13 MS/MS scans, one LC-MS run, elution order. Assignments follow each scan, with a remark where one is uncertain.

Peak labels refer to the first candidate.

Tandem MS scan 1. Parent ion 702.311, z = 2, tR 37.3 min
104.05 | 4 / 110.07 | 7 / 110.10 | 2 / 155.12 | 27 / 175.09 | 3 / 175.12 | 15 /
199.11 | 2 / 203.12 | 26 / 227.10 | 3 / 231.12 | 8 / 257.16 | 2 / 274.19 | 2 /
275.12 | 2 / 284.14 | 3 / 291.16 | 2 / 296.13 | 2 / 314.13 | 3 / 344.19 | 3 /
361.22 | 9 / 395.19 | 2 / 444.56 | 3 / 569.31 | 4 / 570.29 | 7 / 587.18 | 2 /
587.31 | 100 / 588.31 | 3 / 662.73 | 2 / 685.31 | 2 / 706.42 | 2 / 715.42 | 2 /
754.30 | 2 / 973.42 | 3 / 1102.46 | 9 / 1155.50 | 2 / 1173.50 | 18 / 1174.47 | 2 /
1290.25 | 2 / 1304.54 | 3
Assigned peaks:
587.31: y5
203.12: a2
1173.50: y11
175.12: y1
1102.46: y10
361.22: y3
231.12: b2
570.29: y5-NH3
104.05: M immonium
569.31: y5-H2O
1304.54: y12
284.14: b3-H2O
344.19: y3-NH3
973.42: y9
227.10: internal PE
314.13: internal PES
395.19: y7²⁺
685.31: y6-NH3
1155.50: y11-H2O
274.19: y2
296.13: internal PES-H2O
257.16: y2-NH3
199.11: internal PE-CO
Ranking:
#1 VMAESD[-18.0106]SDPESVR [55%]
#2 VMAES[-18.0106]DSDPESVR [15%]
#3 VMAESDSD[-18.0106]PESVR [5%]
#4 VMAE[-18.0106]SDSDPESVR [5%]
Localization is not certain.

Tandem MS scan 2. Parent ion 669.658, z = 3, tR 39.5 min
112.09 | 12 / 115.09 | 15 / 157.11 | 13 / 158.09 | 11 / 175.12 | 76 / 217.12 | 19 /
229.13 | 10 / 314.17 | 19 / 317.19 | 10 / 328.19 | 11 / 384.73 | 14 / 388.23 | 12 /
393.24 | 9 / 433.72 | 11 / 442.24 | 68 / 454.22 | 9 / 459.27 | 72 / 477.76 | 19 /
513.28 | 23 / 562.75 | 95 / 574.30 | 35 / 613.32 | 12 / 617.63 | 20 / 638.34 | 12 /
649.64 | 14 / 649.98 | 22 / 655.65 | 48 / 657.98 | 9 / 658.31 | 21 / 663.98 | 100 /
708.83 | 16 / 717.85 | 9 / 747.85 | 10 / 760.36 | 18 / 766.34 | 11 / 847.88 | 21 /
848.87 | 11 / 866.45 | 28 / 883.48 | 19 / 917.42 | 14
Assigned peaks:
663.98: parent-NH3³⁺
562.75: y12²⁺
175.12: y1
459.27: y5
442.24: b8²⁺
574.30: y6
866.45: b8-NH3
847.88: y18²⁺
617.63: y19³⁺
477.76: b9²⁺
883.48: b8
760.36: y8
708.83: b14-NH3²⁺
384.73: b7²⁺
917.42: y19-NH3²⁺
157.11: b2²⁺
112.09: R-NH3 immonium
638.34: b6-NH3
388.23: y4
766.34: b15-NH3²⁺
158.09: y1-NH3
328.19: b6²⁺
433.72: b8-NH3²⁺
747.85: y16²⁺
317.19: y3
229.13: y2-NH3
Ranking:
#1 RRAEAAIDAAAEADDAAAAR + a sodium ion in place of a proton (+21.982 Da) (site open) [90%]

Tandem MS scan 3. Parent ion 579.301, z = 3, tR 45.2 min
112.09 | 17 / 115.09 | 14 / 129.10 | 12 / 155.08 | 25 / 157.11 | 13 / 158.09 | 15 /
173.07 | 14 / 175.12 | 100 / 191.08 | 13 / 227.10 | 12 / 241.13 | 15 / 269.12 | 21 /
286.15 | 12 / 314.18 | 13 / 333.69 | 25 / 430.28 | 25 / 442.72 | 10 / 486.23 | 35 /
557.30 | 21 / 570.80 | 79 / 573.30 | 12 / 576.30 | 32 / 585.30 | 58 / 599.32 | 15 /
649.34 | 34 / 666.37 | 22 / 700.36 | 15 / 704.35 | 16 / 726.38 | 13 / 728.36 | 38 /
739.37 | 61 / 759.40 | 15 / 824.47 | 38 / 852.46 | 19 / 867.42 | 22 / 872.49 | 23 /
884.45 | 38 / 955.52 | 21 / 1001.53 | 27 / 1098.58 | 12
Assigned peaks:
175.12: y1
739.37: b7
585.30: b5
824.47: a8
884.45: y6
486.23: b4
649.34: y5-NH3
576.30: y9²⁺
155.08: internal PG
333.69: y5²⁺
666.37: y5
867.42: y6-NH3
557.30: a5
269.12: b2-NH3
852.46: b8
112.09: R-NH3 immonium
158.09: y1-NH3
157.11: y1-H2O
573.30: parent-H2O³⁺
286.15: b2
442.72: y6²⁺
Ranking:
#1 EREAVPGLW[+31.9898]ATYRR [90%]

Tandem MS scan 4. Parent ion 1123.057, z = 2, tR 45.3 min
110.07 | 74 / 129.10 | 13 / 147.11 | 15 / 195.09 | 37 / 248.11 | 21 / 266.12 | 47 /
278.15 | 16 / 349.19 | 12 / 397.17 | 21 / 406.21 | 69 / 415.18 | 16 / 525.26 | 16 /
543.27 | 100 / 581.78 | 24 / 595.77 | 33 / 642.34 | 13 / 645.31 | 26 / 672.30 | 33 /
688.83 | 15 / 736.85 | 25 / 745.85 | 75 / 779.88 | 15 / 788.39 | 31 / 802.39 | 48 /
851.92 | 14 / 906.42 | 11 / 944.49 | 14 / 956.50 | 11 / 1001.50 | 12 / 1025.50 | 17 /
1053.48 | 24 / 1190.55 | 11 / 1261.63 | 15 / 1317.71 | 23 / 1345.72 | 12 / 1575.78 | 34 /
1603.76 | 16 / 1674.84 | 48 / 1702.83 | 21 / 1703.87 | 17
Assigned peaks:
543.27: y5
745.85: b14²⁺
110.07: H immonium
406.21: y4
802.39: b15²⁺
1674.84: a16
266.12: internal HGA
195.09: internal HG
1575.78: a15
672.30: b7
595.77: b11²⁺
645.31: b12²⁺
736.85: b14-H2O²⁺
1053.48: b10
1702.83: b16
397.17: internal HGAM
1025.50: a10
1603.76: b15
278.15: y2
688.83: b13²⁺
147.11: y1
944.49: y17²⁺
851.92: b16²⁺
129.10: y1-H2O
642.34: y6
1001.50: y18²⁺
349.19: y3
1190.55: b11
906.42: b9
956.50: y9
Ranking:
#1 AGN[+0.9840]NGTRPHFHVSNLVHGAMK [50%]
#2 AGNN[+0.9840]GTRPHFHVSNLVHGAMK [45%]
Localization is not certain.

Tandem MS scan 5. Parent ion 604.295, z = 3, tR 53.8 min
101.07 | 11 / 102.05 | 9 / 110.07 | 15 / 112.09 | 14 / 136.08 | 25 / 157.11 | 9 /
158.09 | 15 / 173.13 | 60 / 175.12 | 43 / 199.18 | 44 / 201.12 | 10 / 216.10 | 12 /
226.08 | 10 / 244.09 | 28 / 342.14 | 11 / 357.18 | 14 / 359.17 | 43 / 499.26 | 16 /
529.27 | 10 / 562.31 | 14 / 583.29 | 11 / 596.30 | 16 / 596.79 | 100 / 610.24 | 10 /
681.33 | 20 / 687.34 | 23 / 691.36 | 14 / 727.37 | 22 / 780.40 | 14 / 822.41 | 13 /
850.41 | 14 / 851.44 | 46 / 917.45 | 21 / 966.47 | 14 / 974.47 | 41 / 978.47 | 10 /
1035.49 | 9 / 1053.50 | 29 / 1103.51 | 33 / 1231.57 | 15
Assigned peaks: nothing assigned
Ranking: no peptide assigned

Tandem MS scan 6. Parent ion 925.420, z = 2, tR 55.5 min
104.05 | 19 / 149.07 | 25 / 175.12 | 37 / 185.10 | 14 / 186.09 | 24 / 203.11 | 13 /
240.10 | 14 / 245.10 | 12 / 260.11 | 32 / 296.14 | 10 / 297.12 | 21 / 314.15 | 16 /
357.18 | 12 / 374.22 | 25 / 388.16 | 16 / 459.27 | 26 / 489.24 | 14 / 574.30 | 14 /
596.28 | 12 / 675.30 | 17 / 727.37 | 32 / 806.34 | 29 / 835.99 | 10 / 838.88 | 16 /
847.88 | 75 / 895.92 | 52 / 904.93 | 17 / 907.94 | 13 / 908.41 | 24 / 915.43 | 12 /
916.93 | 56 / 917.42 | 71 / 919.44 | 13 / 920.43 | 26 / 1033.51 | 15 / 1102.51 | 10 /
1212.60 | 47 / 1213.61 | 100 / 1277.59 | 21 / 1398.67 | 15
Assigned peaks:
1213.61: y11-CH4SO M+1
1212.60: y11-CH4SO
175.12: y1
260.11: b2
806.34: y7
374.22: y3
104.05: M immonium
675.30: y6
388.16: b3
489.24: y4
Ranking:
#1 MQQGQPM[+15.9949]IIMGEDAQR isolated at M+1 [70%]
#2 MQQGQ[+0.9840]PM[+15.9949]IIMGEDAQR [15%]
The 1 Da shift has two readings: isotope or deamidation.

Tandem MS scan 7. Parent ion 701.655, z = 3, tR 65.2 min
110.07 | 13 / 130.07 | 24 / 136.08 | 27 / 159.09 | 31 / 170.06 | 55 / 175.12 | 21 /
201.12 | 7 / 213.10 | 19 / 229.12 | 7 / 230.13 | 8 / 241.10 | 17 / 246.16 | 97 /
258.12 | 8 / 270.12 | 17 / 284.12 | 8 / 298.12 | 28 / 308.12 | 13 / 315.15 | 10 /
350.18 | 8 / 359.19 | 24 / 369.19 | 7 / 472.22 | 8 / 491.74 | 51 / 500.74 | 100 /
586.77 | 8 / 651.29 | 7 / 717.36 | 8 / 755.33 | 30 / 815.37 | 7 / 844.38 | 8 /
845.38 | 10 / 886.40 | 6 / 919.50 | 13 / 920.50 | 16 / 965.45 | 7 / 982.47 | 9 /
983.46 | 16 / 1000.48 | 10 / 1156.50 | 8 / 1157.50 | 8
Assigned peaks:
500.74: y9²⁺
246.16: y2
491.74: y9-H2O²⁺
159.09: W immonium
136.08: Y immonium
359.19: y6²⁺
175.12: y1
983.46: y9-NH3
1000.48: y9
845.38: y16²⁺
315.15: b3
982.47: y9-H2O
258.12: b2
717.36: y6
350.18: y6-H2O²⁺
230.13: a2
284.12: internal DPA
472.22: internal DAER
586.77: y11²⁺
815.37: y7-NH3
651.29: y12²⁺
229.12: internal VE
201.12: internal VE-CO
886.40: y8-NH3
Ranking:
#1 WAGVS[-18.0106]GYVEGDPADAERDAR [35%]

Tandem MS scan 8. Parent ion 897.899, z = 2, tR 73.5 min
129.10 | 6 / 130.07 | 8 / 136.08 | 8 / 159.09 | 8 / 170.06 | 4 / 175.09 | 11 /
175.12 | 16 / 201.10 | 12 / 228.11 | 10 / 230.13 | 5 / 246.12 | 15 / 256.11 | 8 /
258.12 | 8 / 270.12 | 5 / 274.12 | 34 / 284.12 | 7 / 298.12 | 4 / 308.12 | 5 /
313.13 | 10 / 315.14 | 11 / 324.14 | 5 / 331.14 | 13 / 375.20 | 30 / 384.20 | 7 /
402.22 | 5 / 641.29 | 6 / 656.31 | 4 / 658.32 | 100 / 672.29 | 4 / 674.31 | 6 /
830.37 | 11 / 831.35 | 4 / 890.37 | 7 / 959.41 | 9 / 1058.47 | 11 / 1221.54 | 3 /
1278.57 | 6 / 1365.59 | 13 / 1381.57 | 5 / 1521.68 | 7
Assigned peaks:
658.32: y6
274.12: b2
375.20: y3
175.12: y1
246.12: a2
331.14: b3
1365.59: y13
1058.47: y10
830.37: y8
175.09: a1
313.13: b3-H2O
959.41: y9
159.09: W immonium
256.11: b2-H2O
136.08: Y immonium
1521.68: y15
284.12: internal DPA
641.29: y6-NH3
1278.57: y12
308.12: internal SGY
1221.54: y11
Ranking:
#1 W[+15.9949]AGVSGYVEGDPADAER [70%]

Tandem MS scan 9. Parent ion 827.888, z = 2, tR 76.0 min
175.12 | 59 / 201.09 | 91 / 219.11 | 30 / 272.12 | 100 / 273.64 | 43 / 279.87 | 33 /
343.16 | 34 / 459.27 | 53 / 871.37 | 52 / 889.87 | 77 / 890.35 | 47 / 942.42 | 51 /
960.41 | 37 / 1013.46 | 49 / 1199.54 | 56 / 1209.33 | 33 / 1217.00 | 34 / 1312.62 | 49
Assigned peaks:
272.12: b3
201.09: b2
175.12: y1
942.42: y10
1013.46: y11
343.16: b4
Ranking:
#1 AEAAIDAAAEAD[-18.0106]DAAAAR [15%]
#2 AEAAIDAAAEADD[-18.0106]AAAAR [15%]
#3 AEAAIDAAAE[-18.0106]ADDAAAAR [5%]
Localization is not certain.

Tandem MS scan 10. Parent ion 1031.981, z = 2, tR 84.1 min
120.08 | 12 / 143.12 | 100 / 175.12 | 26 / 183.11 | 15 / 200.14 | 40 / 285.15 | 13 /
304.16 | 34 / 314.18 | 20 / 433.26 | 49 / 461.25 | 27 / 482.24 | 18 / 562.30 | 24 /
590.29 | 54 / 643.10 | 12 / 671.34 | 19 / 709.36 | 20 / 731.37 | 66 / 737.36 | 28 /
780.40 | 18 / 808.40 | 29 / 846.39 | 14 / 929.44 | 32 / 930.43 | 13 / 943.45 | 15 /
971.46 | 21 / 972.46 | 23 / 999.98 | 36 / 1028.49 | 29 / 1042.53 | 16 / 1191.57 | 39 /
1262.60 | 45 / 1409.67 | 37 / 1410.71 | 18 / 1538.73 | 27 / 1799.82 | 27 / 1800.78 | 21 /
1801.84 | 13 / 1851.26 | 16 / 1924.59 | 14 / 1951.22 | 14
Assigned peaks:
731.37: y6
590.29: b6
433.26: a5
1262.60: y11-CH4SO
200.14: b2
1191.57: y10-CH4SO
1409.67: y12-CH4SO
999.98: parent-CH4SO²⁺
304.16: y2
808.40: b8
737.36: b7
1799.82: y16-CH4SO
461.25: b5
175.12: y1
562.30: a6
972.46: b9 M+1
971.46: b9
314.18: b4
709.36: a7
780.40: a8
183.11: b2-NH3
846.39: y7
120.08: F immonium
Ranking:
#1 GK[+14.0157]GGFEFAYVM[+15.9949]DNLAEER [85%]

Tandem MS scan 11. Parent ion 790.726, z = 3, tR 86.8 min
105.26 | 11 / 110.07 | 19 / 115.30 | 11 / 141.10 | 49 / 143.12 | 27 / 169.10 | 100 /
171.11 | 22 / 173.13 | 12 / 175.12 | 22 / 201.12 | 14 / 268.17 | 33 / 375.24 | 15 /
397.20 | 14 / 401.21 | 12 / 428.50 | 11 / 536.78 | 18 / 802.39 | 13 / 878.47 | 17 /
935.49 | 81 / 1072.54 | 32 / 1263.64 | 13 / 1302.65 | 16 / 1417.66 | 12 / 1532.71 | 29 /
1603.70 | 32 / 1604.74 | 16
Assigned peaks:
169.10: internal AP
935.49: y8
141.10: internal AP-CO
268.17: b3
1072.54: y9
1532.71: y13
143.12: a2
175.12: y1
171.11: b2
110.07: H immonium
536.78: y9²⁺
878.47: y7
1302.65: y11
375.24: y3
397.20: internal PAVE
201.12: internal TV
802.39: y14²⁺
173.13: internal TV-CO
1417.66: y12
Ranking:
#1 VAPAVETVADDETHGSTW[+15.9949]ISLR [70%]

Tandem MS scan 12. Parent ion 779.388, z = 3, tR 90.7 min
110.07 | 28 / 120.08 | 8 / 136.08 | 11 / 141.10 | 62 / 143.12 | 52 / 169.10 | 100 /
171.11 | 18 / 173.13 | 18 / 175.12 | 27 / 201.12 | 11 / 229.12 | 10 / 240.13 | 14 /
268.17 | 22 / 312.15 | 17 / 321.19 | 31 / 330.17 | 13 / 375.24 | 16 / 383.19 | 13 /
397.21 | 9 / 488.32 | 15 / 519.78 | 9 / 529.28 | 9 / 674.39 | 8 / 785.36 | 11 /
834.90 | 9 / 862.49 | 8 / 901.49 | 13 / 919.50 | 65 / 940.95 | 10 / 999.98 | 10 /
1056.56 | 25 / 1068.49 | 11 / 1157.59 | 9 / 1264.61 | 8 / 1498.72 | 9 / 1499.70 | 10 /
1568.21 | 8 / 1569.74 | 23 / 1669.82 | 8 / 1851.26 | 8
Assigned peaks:
169.10: internal AP
919.50: y8
141.10: internal AP-CO
143.12: a2
321.19: b4-H2O
110.07: H immonium
175.12: y1
1056.56: y9
1569.74: y14
268.17: b3
171.11: b2
173.13: internal TV-CO
312.15: internal VET-H2O
375.24: y3
488.32: y4
240.13: internal APA
330.17: internal VET
901.49: y8-H2O
785.36: y14²⁺
201.12: internal TV
940.95: y17-H2O²⁺
229.12: internal VE
1498.72: y13
1157.59: y10
834.90: y15²⁺
519.78: y9-H2O²⁺
397.21: internal PAVE
862.49: y7
674.39: y5
Ranking:
#1 VAPAVETVAD[-18.0106]DETHGSTWISLR [35%]
#2 VAPAVETVADD[-18.0106]ETHGSTWISLR [35%]
#3 VAPAVETVADDE[-18.0106]THGSTWISLR [15%]
Localization is not certain.

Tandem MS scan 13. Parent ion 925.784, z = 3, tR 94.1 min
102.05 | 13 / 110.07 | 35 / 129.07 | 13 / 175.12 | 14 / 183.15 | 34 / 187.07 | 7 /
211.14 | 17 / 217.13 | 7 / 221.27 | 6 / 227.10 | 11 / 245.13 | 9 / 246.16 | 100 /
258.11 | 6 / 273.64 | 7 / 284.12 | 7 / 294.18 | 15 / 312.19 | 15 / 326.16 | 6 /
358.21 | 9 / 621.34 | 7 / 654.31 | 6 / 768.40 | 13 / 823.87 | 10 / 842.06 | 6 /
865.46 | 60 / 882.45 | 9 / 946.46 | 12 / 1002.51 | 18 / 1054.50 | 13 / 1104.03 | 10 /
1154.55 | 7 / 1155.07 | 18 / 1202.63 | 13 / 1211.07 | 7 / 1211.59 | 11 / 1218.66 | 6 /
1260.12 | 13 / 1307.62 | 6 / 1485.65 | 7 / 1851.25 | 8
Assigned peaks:
246.16: y2
865.46: y7
110.07: H immonium
183.15: internal PL-CO
1002.51: y8
211.14: internal PL
312.19: internal PLT
294.18: internal PLT-H2O
175.12: y1
129.07: b2
1202.63: y10
102.05: E immonium
768.40: y6
1054.50: y17²⁺
946.46: y15²⁺
227.10: internal EP
1104.03: y18²⁺
245.13: internal PF
358.21: internal PFL
284.12: internal GEP
621.34: y5
217.13: internal PF-CO
187.07: internal GE
1154.55: y19²⁺
258.11: b3
Ranking:
#1 AGEPLTVTDEGREW[+31.9898]TVHPFLFDAR [85%]

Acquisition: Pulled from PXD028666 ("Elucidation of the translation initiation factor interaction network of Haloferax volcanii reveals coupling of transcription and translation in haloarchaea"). Sample source (organism): Haloferax volcanii. The study maps the protein-protein interaction network of archaeal translation initiation factors and RNA polymerase subunits in Haloferax volcanii. N-terminally His6-tagged baits were overproduced in deletion or wild-type strains, affinity isolated under high salt, and co-isolated proteins identified by LC-MS/MS, with DHFR-overproducing and empty-vector strains as negative controls, in three biological replicates. The sample: material: cytoplasmic extract, nickel affinity eluate; extract: His6-tag co-affinity isolation, tryptic digest. The proteins underwent trypsin digestion. Instrument and fragmentation method: LTQ Orbitrap Velos, HCD.